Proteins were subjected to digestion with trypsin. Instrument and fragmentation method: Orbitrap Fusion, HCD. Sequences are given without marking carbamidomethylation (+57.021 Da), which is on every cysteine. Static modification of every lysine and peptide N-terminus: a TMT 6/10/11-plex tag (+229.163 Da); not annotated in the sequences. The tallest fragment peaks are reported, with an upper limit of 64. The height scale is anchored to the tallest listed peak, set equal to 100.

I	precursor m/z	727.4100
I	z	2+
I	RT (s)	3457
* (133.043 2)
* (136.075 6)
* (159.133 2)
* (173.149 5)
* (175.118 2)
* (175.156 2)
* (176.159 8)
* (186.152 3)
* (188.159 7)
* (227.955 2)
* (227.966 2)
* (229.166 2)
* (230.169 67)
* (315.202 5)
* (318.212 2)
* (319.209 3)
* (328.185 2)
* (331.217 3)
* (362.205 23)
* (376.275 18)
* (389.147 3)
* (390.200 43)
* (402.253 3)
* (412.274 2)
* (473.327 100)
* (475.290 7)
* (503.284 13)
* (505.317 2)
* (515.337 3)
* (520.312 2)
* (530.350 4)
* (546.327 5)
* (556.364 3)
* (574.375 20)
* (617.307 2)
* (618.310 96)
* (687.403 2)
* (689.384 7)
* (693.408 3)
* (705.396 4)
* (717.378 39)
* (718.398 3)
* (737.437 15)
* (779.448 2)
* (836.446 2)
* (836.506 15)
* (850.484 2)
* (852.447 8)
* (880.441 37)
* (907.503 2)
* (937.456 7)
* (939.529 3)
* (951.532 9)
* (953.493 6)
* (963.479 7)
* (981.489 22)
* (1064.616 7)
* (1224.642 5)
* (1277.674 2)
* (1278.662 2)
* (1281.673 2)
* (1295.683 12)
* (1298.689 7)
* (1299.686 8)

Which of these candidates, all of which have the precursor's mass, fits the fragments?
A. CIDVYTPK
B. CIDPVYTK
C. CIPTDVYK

Candidate A. The counts of b and y ions that match are 13 for A, 7 for B and 5 for C.

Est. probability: 99%
Peaks accounted for:
133.043 → immonium C(cam)
136.075 → immonium Y
230.169 → tag ion
328.185 → IDV internal
362.205 → a1
376.275 → y1
390.200 → b1
473.327 → y2
475.290 → a2
503.284 → b2
556.364 → y3-H2O
574.375 → y3
618.310 → b3
689.384 → a4
717.378 → b4
718.398 → precursor-H2O++
737.437 → y4
836.506 → y5
852.447 → a5
880.441 → b5
951.532 → y6
953.493 → a6
963.479 → b6-H2O
981.489 → b6
1064.616 → y7